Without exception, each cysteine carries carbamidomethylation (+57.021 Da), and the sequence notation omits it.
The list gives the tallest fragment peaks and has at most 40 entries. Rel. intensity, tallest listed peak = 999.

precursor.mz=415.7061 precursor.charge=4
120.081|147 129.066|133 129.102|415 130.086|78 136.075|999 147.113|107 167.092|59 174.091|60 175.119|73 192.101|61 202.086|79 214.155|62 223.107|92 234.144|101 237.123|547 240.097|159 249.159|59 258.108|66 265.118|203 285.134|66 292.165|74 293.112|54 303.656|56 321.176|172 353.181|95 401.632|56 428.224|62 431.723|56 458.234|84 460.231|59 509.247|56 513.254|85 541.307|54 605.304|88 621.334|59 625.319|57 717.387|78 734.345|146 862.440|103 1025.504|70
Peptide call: TYEQLYKEFHSSK (confident, 99%)
Mods: none
Chemical formula: C76H110N18O24
Calculated monoisotopic mass: 1658.7940 Da
Precursor error: +0.8 ppm
From protein: Dolichyl-diphosphooligosaccharide--protein glycosyltransferase subunit OST5 (OST5, Q92316)
Residues: 2-14
Taxon: Saccharomyces cerevisiae
Stretches of unproven order: T1-Y2, E3-L5
Annotated peaks: 120.081 [Imm-F] | 129.102 [y1-H2O] | 130.086 [y1-NH3] | 136.075 [Imm-Y] | 147.113 [y1] | 234.144 [y2] | 237.123 [a2] | 240.097 [EQ-H2O internal] | 258.108 [EQ internal] | 265.118 [b2] | 285.134 [FH internal] | 292.165 [YK internal] | 293.112 [YE internal] | 321.176 [y3] | 431.723 [y7²⁺] | 458.234 [y4] | 513.254 [y8²⁺] | 605.304 [y5] | 625.319 [y10-NH3²⁺] | 734.345 [y6] | 862.440 [y7] | 1025.504 [y8]

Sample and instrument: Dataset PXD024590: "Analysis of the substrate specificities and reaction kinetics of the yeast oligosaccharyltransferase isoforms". Species: Saccharomyces cerevisiae. Conditions of this sample: strain: BY4742 derivative; material: purified oligosaccharyltransferase complex; genotype: OST3 complex only (ost6 deletion, OST3 overexpression, OST4-1D4 tag); extract: tryptic peptides, EndoH deglycosylated. Protein cleavage by trypsin. For these measurements the instrument was Q Exactive and fragmentation was done by HCD.